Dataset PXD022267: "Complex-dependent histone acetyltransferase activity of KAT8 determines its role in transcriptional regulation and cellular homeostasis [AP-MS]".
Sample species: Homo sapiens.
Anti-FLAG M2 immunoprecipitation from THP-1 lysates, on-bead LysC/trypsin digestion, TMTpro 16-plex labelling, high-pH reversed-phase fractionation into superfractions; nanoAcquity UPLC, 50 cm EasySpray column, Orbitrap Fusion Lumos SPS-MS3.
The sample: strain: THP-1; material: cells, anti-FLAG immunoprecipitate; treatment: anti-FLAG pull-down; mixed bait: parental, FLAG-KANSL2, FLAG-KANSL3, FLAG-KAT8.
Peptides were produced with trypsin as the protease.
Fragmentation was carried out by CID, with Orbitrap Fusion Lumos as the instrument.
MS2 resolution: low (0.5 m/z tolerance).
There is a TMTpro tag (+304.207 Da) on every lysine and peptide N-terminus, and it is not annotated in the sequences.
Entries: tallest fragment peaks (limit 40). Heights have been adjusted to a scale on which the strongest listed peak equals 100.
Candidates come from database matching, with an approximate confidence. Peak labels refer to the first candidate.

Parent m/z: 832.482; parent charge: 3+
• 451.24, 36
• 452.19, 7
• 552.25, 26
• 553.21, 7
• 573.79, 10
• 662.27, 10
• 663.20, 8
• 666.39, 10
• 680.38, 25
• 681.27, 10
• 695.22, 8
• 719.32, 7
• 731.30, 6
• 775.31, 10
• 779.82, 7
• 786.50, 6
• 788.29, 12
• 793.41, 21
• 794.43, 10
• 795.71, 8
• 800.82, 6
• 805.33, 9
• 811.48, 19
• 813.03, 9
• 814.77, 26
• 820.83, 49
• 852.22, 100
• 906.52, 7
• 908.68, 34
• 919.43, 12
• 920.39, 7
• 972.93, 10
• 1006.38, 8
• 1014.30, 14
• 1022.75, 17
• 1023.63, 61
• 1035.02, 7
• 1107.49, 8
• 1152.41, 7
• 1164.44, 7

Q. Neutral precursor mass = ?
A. Result 2494.424 Da; calc: (m/z − 1.00728) × 3.

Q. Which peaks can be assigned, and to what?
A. 852.22 -> b15++ | 451.24 -> y1 | 908.68 -> b16++ | 552.25 -> y2 | 680.38 -> y3 | 793.41 -> y4 | 919.43 -> b7 | 794.43 -> y4 iso1 | 666.39 -> y9++ | 662.27 -> y3-H2O | 972.93 -> b17++ | 681.27 -> y3 iso1 | 573.79 -> b10-H2O++ | 695.22 -> y10++ | 1107.49 -> b9 | 1006.38 -> b8 | 920.39 -> b7 iso1 | 779.82 -> y12-H2O++ | 1164.44 -> b10 | 553.21 -> y2 iso1 | 452.19 -> y1 iso1 | 906.52 -> y5 | 731.30 -> b13++ | 786.50 -> b14-H2O++

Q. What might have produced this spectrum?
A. SAVTGQASTGPVTQIIQTK
Confidence: firm

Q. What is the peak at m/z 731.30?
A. m/z 731.30 represents b13++, namely the first 13 residues (SAVTGQASTGPVT), charge 2+.

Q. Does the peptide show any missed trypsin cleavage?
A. No.

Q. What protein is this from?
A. Host cell factor 1 (HCFC1, P51610), residues 695 to 713.